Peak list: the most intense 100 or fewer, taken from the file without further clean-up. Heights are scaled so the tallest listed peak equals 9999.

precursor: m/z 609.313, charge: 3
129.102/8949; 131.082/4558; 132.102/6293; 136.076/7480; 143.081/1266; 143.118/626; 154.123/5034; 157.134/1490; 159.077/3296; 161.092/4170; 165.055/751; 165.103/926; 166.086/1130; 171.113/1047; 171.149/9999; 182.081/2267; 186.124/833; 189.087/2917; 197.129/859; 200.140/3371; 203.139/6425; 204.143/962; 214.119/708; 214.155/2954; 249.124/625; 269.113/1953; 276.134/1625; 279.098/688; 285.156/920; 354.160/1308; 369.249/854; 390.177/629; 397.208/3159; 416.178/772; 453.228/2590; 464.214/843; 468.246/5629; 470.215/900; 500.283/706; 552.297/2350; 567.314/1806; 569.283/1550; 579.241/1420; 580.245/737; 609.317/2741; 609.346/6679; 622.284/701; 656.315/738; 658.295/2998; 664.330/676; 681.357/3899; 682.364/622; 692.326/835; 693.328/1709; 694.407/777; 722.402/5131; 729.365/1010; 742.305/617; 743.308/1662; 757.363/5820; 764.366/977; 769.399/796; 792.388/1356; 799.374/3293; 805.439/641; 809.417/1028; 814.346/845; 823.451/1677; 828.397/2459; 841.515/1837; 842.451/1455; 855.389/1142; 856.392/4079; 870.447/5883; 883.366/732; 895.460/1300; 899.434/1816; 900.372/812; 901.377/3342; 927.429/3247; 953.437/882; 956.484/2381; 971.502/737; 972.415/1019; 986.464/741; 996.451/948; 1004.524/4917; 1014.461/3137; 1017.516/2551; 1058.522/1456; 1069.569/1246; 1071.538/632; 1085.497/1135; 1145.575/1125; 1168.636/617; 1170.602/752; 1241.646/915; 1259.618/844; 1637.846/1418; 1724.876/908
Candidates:
1. TSNFAHVIFQNVAKSY 99%
Backbone bonds with an ion: 12 of 15; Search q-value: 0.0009; Protein match: Tax1-binding protein 1 (TAX1BP1, Q86VP1); Residues: 11-26; Observed mass: 1824.917 Da
Ion assignments: y1+ at 182.08, y2+ at 269.11, y3+ at 397.21, y4+ at 468.25, y5+ at 567.31, y6+ at 681.36, y7+ at 809.42, y8+ at 956.48, y9+ at 1069.57, y10+ at 1168.64, y14+ at 1637.85, y15+ at 1724.88, b2+ at 189.09, b6+ at 658.30, b7+ at 757.36, b8+ at 870.45, b9+ at 1017.52, b10+ at 1145.58, b11+ at 1259.62, y6-NH3+ at 664.33, y7-NH3+ at 792.39, a2+ at 161.09, a7+ at 729.37, a8+ at 842.45, precursor+++ at 609.32, internal NVA at 285.16, internal FQN at 390.18, internal NFAH at 470.22, immonium Y at 136.08, y6+ iso1 at 682.36

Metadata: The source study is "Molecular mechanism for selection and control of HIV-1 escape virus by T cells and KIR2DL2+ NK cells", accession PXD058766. The study covers Homo sapiens and Human immunodeficiency virus 1. Experimental condition: strain: CD4.221-C*12:02; material: B lymphoblastoid cells; treatment: HIV-1 NL4-3 PolV472A infection; genotype: virus Pol V472A mutant; time: 3 days post infection; extract: HLA class I peptides (W6/32 immunoprecipitation); fraction: even fraction pool. The peptides were analyzed without enzymatic digestion. Measurements were performed with Q Exactive HF as the instrument.